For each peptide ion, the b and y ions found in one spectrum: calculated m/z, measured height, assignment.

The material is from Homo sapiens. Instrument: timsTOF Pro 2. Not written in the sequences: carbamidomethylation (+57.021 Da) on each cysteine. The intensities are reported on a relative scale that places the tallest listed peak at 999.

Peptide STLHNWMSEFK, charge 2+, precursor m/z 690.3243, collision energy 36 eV
294.181 ... 746 = y_2
423.224 ... 770 = y_3
439.230 ... 614 = b_4
510.256 ... 337 = y_4
553.273 ... 241 = b_5
641.296 ... 939 = y_5
739.352 ... 578 = b_6
827.376 ... 120 = y_6
870.393 ... 481 = b_7
941.419 ... 999 = y_7
1078.477 ... 602 = y_8
1086.467 ... 698 = b_9
1191.562 ... 782 = y_9
1233.536 ... 277 = b_10

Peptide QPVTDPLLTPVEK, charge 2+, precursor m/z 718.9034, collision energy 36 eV
276.155 ... 640 = y_2
375.224 ... 367 = y_3
472.277 ... 999 = y_4
573.324 ... 649 = y_5
686.408 ... 572 = y_6
864.483 ... 196 = b_8
896.545 ... 888 = y_8
1011.572 ... 658 = y_9
1112.620 ... 478 = y_10

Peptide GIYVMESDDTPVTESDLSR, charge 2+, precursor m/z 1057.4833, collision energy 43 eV
334.176 ... 500 = b_3
375.235 ... 556 = y_3
433.245 ... 707 = b_4
564.285 ... 613 = b_5
577.294 ... 999 = y_5
693.328 ... 622 = b_6
706.337 ... 217 = y_6
807.384 ... 471 = y_7
895.387 ... 537 = b_8
1003.505 ... 283 = y_9
1010.414 ... 245 = b_9
1111.461 ... 631 = b_10
1219.580 ... 415 = y_11
1307.582 ... 415 = b_12
1421.639 ... 311 = y_13
1537.673 ... 330 = b_14
1550.682 ... 85 = y_14
1624.705 ... 462 = b_15
1681.722 ... 179 = y_15

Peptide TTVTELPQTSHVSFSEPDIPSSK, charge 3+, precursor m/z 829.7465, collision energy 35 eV
403.219 ... 578 = b_4
418.230 ... 678 = y_4
645.345 ... 917 = b_6
647.836 ... 660 = b_12^2
743.393 ... 275 = y_7
921.947 ... 92 = y_17^2
959.468 ... 440 = y_9
978.489 ... 247 = y_18^2
978.963 ... 999 = b_18^2
1084.031 ... 312 = b_20^2
1093.534 ... 458 = y_20^2
1143.068 ... 302 = y_21^2
1193.568 ... 312 = y_11

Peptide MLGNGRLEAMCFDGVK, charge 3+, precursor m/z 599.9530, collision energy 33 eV
303.203 ... 999 = y_3
418.230 ... 752 = y_4
691.831 ... 760 = y_12^2
725.329 ... 752 = y_6
742.403 ... 458 = b_7
748.853 ... 990 = y_13^2
777.364 ... 779 = y_14^2
826.373 ... 733 = b_15^2
833.906 ... 880 = y_15^2
856.369 ... 376 = y_7
871.445 ... 504 = b_8
1169.533 ... 467 = y_10
1380.622 ... 614 = b_12

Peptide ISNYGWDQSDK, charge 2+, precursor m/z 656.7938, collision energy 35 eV
262.140 ... 208 = y_2
315.166 ... 221 = b_3
349.172 ... 154 = y_3
477.230 ... 375 = y_4
478.230 ... 186 = b_4
592.257 ... 860 = y_5
721.330 ... 265 = b_6
778.337 ... 350 = y_6
835.358 ... 999 = y_7
836.357 ... 634 = b_7
998.421 ... 337 = y_8
1112.464 ... 422 = y_9
1166.475 ... 148 = b_10
1199.496 ... 154 = y_10

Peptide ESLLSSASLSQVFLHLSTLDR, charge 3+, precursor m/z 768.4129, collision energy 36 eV
217.082 ... 449 = b_2
330.166 ... 70 = b_3
591.310 ... 434 = y_5
704.394 ... 403 = y_6
708.386 ... 666 = y_12^2
764.928 ... 558 = y_13^2
808.444 ... 658 = y_14^2
841.453 ... 194 = y_7
843.962 ... 604 = y_15^2
887.478 ... 999 = y_16^2
888.467 ... 689 = b_9
930.994 ... 658 = y_17^2
954.537 ... 527 = y_8
987.536 ... 573 = y_18^2
1044.078 ... 527 = y_19^2
1101.605 ... 256 = y_9
1200.674 ... 287 = y_10

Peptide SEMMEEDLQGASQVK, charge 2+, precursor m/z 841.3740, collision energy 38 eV
217.082 ... 999 = b_2
246.181 ... 553 = y_2
348.122 ... 300 = b_3
374.240 ... 346 = y_3
461.272 ... 553 = y_4
479.163 ... 366 = b_4
532.309 ... 186 = y_5
589.330 ... 753 = y_6
608.205 ... 400 = b_5
717.389 ... 719 = y_7
737.248 ... 433 = b_6
830.473 ... 500 = y_8
852.275 ... 566 = b_7
945.500 ... 486 = y_9
965.359 ... 266 = b_8
1074.543 ... 486 = y_10
1093.418 ... 413 = b_9
1203.585 ... 266 = y_11
1221.476 ... 306 = b_11
1334.626 ... 120 = y_12

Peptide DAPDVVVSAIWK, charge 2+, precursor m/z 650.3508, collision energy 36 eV
333.192 ... 704 = y_2
399.151 ... 251 = b_4
446.276 ... 153 = y_3
498.219 ... 410 = b_5
517.313 ... 366 = y_4
604.345 ... 268 = y_5
703.414 ... 475 = y_6
802.482 ... 999 = y_7
901.551 ... 366 = y_8
967.509 ... 377 = b_10
1016.578 ... 273 = y_9
1113.630 ... 153 = y_10

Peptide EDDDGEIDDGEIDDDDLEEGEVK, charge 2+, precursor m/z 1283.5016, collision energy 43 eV
475.131 ... 947 = b_4
532.152 ... 608 = b_5
561.288 ... 598 = y_5
661.195 ... 536 = b_6
690.330 ... 999 = y_6
774.279 ... 731 = b_7
889.306 ... 309 = b_8
1004.333 ... 216 = b_9
1033.468 ... 288 = y_9
1148.495 ... 391 = y_10
1263.522 ... 412 = y_11
1376.606 ... 525 = y_12
1418.508 ... 443 = b_13
1533.535 ... 216 = b_14

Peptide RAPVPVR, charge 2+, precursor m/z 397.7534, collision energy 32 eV
371.240 ... 515 = y_3
424.267 ... 999 = b_4
470.309 ... 681 = y_4
521.319 ... 878 = b_5
567.361 ... 863 = y_5
620.388 ... 833 = b_6